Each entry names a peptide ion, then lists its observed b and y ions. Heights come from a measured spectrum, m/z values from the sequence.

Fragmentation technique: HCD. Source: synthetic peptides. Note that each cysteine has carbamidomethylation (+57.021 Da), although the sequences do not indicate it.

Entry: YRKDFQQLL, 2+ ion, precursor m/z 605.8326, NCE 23
245.1860 [8.3%] y_2
483.7432 [20.8%] b_7++
540.2853 [100.0%] b_8++
563.2936 [8.3%] b_4
838.4206 [12.5%] b_6
966.4792 [8.3%] b_7

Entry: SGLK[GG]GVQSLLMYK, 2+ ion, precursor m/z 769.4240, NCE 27
147.1128 [10.0%] y_1
258.1448 [5.0%] b_3
310.1761 [22.0%] y_2
441.2166 [21.0%] y_3
500.2827 [40.0%] b_4
549.3193 [2.0%] b_10++
554.3007 [12.0%] y_4
557.3042 [7.0%] b_5
640.8552 [50.0%] y_10++
656.3726 [18.0%] b_6
667.3848 [5.0%] y_5
697.3972 [17.0%] y_11++
725.9080 [4.0%] y_12++
754.4167 [16.0%] y_6
784.4312 [7.0%] b_7
871.4632 [2.0%] b_8
882.4753 [26.0%] y_7
981.5438 [13.0%] y_8
984.5472 [6.0%] b_9
1038.5652 [100.0%] y_9
1097.6313 [11.0%] b_10
1228.6719 [12.0%] b_11
1280.7031 [11.0%] y_10
1391.7351 [5.0%] b_12

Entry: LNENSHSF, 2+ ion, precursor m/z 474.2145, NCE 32
166.0863 [33.0%] y_1
228.1343 [66.0%] b_2
390.1772 [65.0%] y_3
477.2092 [31.0%] y_4
591.2521 [46.0%] y_5
720.2947 [66.0%] y_6
834.3376 [100.0%] y_7

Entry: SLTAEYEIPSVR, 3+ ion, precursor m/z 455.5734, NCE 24
175.1190 [8.0%] y_1
201.1234 [9.0%] b_2
229.6397 [8.0%] y_4++
274.1874 [4.0%] y_2
286.1818 [5.0%] y_5++
373.2082 [2.0%] b_4
458.2722 [100.0%] y_4
502.2508 [5.0%] b_5
571.3562 [10.0%] y_5
665.3141 [6.0%] b_6
700.3988 [3.0%] y_6
794.3567 [13.0%] b_7
863.4622 [3.0%] y_7
992.5048 [3.0%] y_8

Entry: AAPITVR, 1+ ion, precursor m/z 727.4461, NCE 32
175.1190 [100.0%] y_1
240.1343 [53.0%] b_3
274.1874 [18.0%] y_2
353.2183 [14.0%] b_4
375.2350 [9.0%] y_3
454.2660 [25.0%] b_5
553.3344 [7.0%] b_6
585.3719 [25.0%] y_5

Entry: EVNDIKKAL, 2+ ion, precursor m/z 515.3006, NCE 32
132.1019 [59.0%] y_1
203.1390 [45.0%] y_2
229.1183 [56.0%] b_2
286.7101 [12.0%] y_5++
331.2340 [92.0%] y_3
343.1612 [68.0%] b_3
344.2236 [12.0%] y_6++
401.2451 [79.0%] y_7++
414.2347 [3.0%] b_7++
449.7533 [47.0%] b_8++
450.7793 [41.0%] y_8++
458.1881 [27.0%] b_4
459.3289 [100.0%] y_4
571.2722 [5.0%] b_5
572.4130 [56.0%] y_5
687.4399 [40.0%] y_6
801.4828 [97.0%] y_7
827.4622 [10.0%] b_7
898.4993 [22.0%] b_8

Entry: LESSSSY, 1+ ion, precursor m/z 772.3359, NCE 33
182.0812 [26.0%] y_1
243.1339 [100.0%] b_2
269.1132 [49.0%] y_2
330.1660 [31.0%] b_3
356.1452 [15.0%] y_3
417.1980 [8.0%] b_4
530.2093 [10.0%] y_5
659.2519 [5.0%] y_6

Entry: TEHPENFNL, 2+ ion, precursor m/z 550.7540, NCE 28
132.1019 [38.0%] y_1
231.0975 [4.0%] b_2
246.1448 [24.0%] y_2
354.6510 [11.0%] b_6++
368.1565 [36.0%] b_3
428.1852 [17.0%] b_7++
485.2067 [7.0%] b_8++
594.2518 [16.0%] b_5
708.2947 [100.0%] b_6
733.3515 [4.0%] y_6
855.3632 [90.0%] b_7
969.4061 [66.0%] b_8